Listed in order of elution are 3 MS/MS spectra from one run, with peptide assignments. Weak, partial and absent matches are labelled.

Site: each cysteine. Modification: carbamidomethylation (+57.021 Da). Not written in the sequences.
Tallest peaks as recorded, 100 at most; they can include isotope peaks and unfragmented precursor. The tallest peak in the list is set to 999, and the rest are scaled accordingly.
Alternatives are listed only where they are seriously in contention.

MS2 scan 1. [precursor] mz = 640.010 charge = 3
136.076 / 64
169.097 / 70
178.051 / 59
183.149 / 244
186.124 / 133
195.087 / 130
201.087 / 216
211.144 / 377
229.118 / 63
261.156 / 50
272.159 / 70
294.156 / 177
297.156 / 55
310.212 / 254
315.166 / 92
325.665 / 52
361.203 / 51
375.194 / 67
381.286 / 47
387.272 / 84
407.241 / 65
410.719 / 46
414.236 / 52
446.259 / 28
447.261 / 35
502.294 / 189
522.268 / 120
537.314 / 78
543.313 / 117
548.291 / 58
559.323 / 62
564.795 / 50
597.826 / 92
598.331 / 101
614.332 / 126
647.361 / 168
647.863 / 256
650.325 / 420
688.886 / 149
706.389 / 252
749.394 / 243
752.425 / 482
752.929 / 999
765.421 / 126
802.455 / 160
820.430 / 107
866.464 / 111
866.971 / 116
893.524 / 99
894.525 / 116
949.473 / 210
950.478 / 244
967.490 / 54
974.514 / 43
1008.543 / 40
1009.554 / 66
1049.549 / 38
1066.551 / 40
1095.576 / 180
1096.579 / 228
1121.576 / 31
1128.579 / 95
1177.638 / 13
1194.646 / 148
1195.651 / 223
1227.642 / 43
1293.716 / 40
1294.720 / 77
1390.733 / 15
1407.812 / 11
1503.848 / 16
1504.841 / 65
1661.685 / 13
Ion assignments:
387.27 y3
502.29 y4
559.32 y5
706.39 y6
1128.58 y10
564.80 y10++
1227.64 y11
614.33 y11++
1390.73 y12
866.46 y15++
186.12 b2
315.17 b3
414.24 b4
802.46 y7-NH3
169.10 b2-NH3
297.16 b3-H2O
136.08 Y immonium
866.97 y15++ isotope
First choice: GKEVLYVGDHIFGDVLR as its M+1 isotope
Estimated probability: 0.99
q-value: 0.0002
Residues whose order the peaks leave open: G1-K2, G8-I11, V15-R17

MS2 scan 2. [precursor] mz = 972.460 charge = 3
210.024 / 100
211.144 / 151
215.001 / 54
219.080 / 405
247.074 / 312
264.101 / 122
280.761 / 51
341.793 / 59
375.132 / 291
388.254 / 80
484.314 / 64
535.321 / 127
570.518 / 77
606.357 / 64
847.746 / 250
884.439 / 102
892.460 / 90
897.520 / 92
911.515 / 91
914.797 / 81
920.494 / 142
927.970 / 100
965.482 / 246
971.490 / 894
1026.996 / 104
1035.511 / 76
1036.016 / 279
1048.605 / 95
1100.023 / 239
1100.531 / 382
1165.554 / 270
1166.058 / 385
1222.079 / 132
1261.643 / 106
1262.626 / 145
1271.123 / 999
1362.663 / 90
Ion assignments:
388.25 y4
535.32 y5
606.36 y6
1048.61 y10
1035.51 y19++
1100.02 y20++
1165.55 y21++
1222.08 y22++
247.07 b2
375.13 b3
1027.00 y19-NH3++
219.08 a2
1036.02 y19++ isotope
1100.53 y20++ isotope
1166.06 y21++ isotope
First choice: DMQPLMEESANNFTEEKVNTAFGAIK as its M+1 isotope
Estimated probability: 0.85
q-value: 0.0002
Residues whose order the peaks leave open: D1-M2, E8-E16, K17-T20, G23-K26

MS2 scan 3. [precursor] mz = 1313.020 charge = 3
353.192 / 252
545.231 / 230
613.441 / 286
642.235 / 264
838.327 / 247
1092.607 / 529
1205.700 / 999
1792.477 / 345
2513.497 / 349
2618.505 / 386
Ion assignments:
613.44 y5
1092.61 y10
1205.70 y11
First choice: LGGSVISVDSQSSSVQKGETLEDTVQVLGSYGDILVLR as its M+1 isotope
Estimated probability: 0.50

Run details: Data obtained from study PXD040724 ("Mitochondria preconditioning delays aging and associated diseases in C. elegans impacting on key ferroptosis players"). Species: Caenorhabditis elegans. The study asks whether mild iron depletion, through frataxin silencing or the iron chelator bipyridine, protects C. elegans against hypoxia-, age- and proteotoxicity-induced neuromuscular decline, possibly by counteracting ferroptosis. Proteomics of worm lysates was used to examine the mechanism. Conditions of this sample: material: whole worms; extract: tryptic digest of worm lysate. The peptides come from proteins digested with trypsin. MS/MS acquired on Q Exactive.